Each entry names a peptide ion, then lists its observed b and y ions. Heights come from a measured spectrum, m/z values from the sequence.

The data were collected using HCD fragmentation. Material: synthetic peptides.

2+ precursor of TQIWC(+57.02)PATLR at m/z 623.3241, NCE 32
175.119 5 y1
230.114 100 b2
288.203 2 y2
343.198 19 b3
359.189 2 y6^2+
389.251 2 y3
452.229 2 y7^2+
460.288 1 y4
529.277 5 b4
557.341 46 y5
689.308 2 b5
717.371 47 y6
903.451 89 y7
1016.535 65 y8

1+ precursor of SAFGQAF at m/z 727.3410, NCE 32
159.076 40 b2
166.086 79 y1
237.123 48 y2
306.145 100 b3
363.166 56 b4
365.182 19 y3
422.203 14 y4
491.225 36 b5
562.262 55 b6
569.272 13 y5

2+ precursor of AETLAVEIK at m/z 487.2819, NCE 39
147.113 48 y1
201.087 100 b2
260.197 80 y2
302.135 20 b3
389.239 30 y3
415.219 11 b4
488.308 36 y4
559.345 70 y5
672.429 20 y6
773.477 23 y7

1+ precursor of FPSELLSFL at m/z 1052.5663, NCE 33
245.128 44 b2
332.160 41 b3
461.203 100 b4
574.287 78 b5
687.371 23 b6
774.403 16 b7

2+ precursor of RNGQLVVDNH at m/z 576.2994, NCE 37
156.077 100 y1
270.120 31 y2
385.147 13 y3
456.231 20 b4
484.215 15 y4
569.315 29 b5
668.384 40 b6
767.452 16 b7
882.479 74 b8
996.522 42 b9

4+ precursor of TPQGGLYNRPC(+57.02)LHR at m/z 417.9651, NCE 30
156.593 1 y2^2+
175.119 18 y1
199.108 4 b2
312.178 9 y2
341.676 4 y5^2+
372.522 5 y8^3+
384.188 1 b4
419.727 10 y6^2+
425.262 6 y3
441.209 7 b5
476.748 83 y7^2+
523.269 4 y13^3+
554.293 4 b6
558.280 100 y8^2+
585.293 2 y4
614.822 8 y9^2+
643.333 6 y10^2+
671.844 18 y11^2+
682.345 15 y5
735.873 8 y12^2+

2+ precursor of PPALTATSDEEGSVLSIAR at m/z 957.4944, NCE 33
175.119 31 y1
195.113 28 b2
246.156 17 y2
266.150 87 b3
359.240 10 y3
379.234 93 b4
446.272 29 y4
480.282 43 b5
551.319 29 b6
559.356 22 y5
588.299 2 y11^2+
652.366 18 b7
658.425 9 y6
739.398 7 b8
745.457 8 y7
802.478 64 y8
824.923 1 y16^2+
854.425 34 b9
908.968 45 y18^2+
931.521 40 y9
983.468 8 b10
1060.563 77 y10
1112.511 10 b11
1169.532 1 b12
1175.590 37 y11
1256.564 4 b13
1262.622 89 y12
1355.633 4 b14
1363.670 100 y13
1434.707 77 y14
1468.717 4 b15
1535.755 73 y15
1648.839 19 y16
1719.876 17 y17
1816.929 8 y18

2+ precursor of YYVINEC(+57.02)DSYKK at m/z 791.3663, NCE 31
147.113 6 y1
275.208 8 y2
327.134 100 b2
426.202 36 b3
438.271 2 y3
522.227 6 y8^2+
525.303 14 y4
578.769 9 y9^2+
628.303 15 y10^2+
640.330 5 y5
709.835 11 y11^2+
800.361 14 y6
929.403 14 y7
1043.446 62 y8
1156.530 61 y9
1255.599 35 y10

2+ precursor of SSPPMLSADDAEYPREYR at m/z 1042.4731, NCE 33
175.119 21 y1
338.182 56 y2
369.177 7 b4
599.778 44 y9^2+
613.301 14 b6
720.379 7 y5
736.326 6 y12^2+
792.868 4 y13^2+
883.442 29 y6
955.441 100 y16^2+
1001.424 7 b10
1083.522 49 y8
1198.549 19 y9